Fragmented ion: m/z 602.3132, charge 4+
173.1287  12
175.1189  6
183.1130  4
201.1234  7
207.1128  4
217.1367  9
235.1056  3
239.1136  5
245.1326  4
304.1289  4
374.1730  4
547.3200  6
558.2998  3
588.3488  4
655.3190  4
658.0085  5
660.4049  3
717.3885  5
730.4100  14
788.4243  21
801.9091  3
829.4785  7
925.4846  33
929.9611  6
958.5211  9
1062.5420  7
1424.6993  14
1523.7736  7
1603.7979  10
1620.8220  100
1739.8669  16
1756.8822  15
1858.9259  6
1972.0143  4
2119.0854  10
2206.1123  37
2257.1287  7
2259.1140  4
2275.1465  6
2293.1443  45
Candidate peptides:
* LSSFLTHPVFNTHHAETNVVR: 0.99
Modified residues: none
Calculated monoisotopic mass: 2405.2240 Da
Precursor mass error: -0.1 ppm
Bond coverage: 14 of 20
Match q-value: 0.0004
Neutral mass: 2405.224 Da
Stretches of unproven order: T6-H7, F10-T12, T17-V20
Assigned peaks: [(175.1189, "y1"), (588.3488, "y5"), (717.3885, "y6"), (788.4243, "y7"), (925.4846, "y8"), (1062.5420, "y9"), (1424.6993, "y12"), (1523.7736, "y13"), (1620.8220, "y14"), (1858.9259, "y16"), (929.9611, "y16^2+"), (1972.0143, "y17"), (658.0085, "y17^3+"), (2119.0854, "y18"), (2206.1123, "y19"), (2293.1443, "y20"), (201.1234, "b2"), (1603.7979, "y14-NH3"), (801.9091, "y14-H2O^2+"), (1739.8669, "y15-H2O"), (2275.1465, "y20-H2O"), (183.1130, "b2-H2O"), (173.1287, "a2"), (207.1128, "int SF-CO"), (235.1056, "int SF"), (239.1136, "int TH")]

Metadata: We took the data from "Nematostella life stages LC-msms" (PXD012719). The sample was taken from Nematostella vectensis. Proteins were proteolysed with trypsin. MS used: Q Exactive. Fragments with a clear isotope pattern were recalculated as singly charged ions.